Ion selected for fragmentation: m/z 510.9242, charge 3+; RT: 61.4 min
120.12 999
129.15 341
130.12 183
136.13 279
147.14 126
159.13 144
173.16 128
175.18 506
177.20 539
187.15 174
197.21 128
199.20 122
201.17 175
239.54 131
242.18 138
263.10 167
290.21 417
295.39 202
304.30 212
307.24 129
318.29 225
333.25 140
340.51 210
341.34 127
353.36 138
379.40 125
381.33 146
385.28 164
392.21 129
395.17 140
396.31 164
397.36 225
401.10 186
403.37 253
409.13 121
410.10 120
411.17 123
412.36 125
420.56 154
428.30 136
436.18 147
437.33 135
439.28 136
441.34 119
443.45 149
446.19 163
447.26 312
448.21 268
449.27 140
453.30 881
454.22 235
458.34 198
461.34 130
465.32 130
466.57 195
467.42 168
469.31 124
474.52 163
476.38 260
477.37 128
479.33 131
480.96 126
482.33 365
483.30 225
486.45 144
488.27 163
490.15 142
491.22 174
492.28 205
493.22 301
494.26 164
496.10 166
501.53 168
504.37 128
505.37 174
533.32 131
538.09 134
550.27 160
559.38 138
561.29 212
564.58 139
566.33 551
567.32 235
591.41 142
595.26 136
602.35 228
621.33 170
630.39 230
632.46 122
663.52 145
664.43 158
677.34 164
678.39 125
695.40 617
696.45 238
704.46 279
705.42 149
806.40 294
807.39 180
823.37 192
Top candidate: [+57.0215]-FKDIFQEIYDR
Certainty: 85%
Modifications: carbamidomethylation on the N-terminus | Molecular formula: C71H103N17O21 | Calculated monoisotopic mass: 1529.7514 Da | Precursor error: -0.4 ppm | Protein match: Isocitrate dehydrogenase [NADP] (A0A913YCK2) | Residues: 262-272 | Species: Exaiptasia diaphana
Ions assigned: imm F at 120.12 | y3 at 453.30 | y5 at 695.40 | y4 at 566.33 | a1 at 177.20 | y1 at 175.18 | y2 at 290.21 | imm Y at 136.13 | y5 M+1 at 696.45 | y3 M+1 at 454.22 | y4 M+1 at 567.32 | b4 at 561.29 | y6 at 823.37 | b9++ at 621.33 | b2 at 333.25 | y6++ at 412.36

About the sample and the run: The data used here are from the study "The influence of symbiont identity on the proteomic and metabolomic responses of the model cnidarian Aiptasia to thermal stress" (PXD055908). The sample was prepared from Exaiptasia diaphana. Experimental condition: material: host tissue fraction (symbionts removed). Peptides were generated by digestion with trypsin. Fragmentation by HCD; spectra measured on Orbitrap Fusion Lumos. The fragment scans are low resolution (about ±0.5 m/z).